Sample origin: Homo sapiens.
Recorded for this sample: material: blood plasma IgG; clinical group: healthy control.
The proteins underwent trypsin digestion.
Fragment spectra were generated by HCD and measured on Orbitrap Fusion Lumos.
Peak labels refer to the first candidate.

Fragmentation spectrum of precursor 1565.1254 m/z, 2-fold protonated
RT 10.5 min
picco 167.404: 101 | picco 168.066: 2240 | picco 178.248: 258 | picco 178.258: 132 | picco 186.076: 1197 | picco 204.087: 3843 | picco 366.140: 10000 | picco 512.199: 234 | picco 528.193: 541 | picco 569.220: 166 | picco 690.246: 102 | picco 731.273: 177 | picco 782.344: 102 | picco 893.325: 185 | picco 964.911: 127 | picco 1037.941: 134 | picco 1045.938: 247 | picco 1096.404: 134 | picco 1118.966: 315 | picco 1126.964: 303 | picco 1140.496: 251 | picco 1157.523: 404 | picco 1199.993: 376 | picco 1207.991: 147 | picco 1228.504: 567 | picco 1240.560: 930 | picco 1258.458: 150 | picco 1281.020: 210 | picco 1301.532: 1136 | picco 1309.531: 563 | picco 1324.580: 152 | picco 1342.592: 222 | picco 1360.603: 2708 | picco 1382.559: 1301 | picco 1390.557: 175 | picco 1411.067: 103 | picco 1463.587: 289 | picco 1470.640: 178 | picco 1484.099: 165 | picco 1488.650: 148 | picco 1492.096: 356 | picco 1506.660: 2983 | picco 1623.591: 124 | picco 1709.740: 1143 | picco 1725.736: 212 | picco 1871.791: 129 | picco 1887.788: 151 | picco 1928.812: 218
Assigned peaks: no assignments
Top hit: unassigned